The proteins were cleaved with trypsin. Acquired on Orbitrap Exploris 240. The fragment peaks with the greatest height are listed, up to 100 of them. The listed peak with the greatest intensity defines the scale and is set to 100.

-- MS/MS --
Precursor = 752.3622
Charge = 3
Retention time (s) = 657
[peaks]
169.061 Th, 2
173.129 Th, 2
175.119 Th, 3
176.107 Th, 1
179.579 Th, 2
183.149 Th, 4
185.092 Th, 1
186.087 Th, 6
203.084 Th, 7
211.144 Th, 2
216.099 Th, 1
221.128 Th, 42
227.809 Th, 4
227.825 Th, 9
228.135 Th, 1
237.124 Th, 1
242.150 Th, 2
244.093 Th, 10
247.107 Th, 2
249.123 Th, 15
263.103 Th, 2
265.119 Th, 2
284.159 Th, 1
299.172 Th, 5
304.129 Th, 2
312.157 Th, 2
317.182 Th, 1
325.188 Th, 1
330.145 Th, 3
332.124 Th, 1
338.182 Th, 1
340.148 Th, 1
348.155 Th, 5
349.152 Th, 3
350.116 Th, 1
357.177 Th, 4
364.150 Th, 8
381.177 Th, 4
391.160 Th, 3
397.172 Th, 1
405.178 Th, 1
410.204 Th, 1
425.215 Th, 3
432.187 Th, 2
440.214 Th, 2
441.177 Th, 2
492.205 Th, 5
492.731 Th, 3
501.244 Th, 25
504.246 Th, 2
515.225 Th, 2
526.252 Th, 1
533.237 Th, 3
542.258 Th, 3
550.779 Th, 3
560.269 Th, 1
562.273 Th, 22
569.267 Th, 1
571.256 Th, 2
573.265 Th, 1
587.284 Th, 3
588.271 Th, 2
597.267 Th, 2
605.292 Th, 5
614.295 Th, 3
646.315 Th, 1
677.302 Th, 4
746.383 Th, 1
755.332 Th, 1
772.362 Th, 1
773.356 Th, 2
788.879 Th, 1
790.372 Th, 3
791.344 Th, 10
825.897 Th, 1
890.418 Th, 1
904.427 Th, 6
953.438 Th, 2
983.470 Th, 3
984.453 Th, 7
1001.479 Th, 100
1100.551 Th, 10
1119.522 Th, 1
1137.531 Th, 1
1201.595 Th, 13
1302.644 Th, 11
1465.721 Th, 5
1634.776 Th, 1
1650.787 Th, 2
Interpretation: TFDQLGQYTTVPLNDHSYR, 0.99
Elemental formula: C100H147N27O33; Monoisotopic mass: 2254.0655 Da; Precursor mass error: -0.3 ppm; Explained intensity: 81%; Cleavages seen: 16 of 18; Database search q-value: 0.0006; Precursor neutral mass: 2254.065 Da; Residues whose order the peaks leave open: T1-F2, G6-Q7
Fragment annotation: 175.119 y1, 183.149 int PL-CO, 186.087 int GQ, 211.144 int PL, 216.099 int DQ-CO, 221.128 a2, 228.135 int LN, 237.124 int YT-CO, 242.150 int QL, 244.093 int DQ, 247.107 int YT-H2O, 249.123 b2, 263.103 int FD, 265.119 int YT, 299.172 int QLG, 325.188 int PLN, 330.145 y5-H2O^2, 338.182 y2, 349.152 int GQY, 357.177 int DQL, 364.150 b3, 391.160 int FDQ, 425.215 y3, 440.214 int PLND, 492.205 b4, 492.731 y8-NH3^2, 501.244 y8^2, 504.246 int FDQL, 550.779 y9^2, 562.273 y4, 587.284 b5-H2O, 588.271 b5-NH3, 605.292 b5, 677.302 y5, 772.362 b7-H2O, 788.879 y13-NH3^2, 790.372 b7, 791.344 y6, 825.897 y14^2, 904.427 y7, 953.438 b8, 983.470 y8-H2O, 984.453 y8-NH3, 1001.479 y8, 1100.551 y9, 1137.531 b10-H2O, 1201.595 y10, 1302.644 y11, 1650.787 y14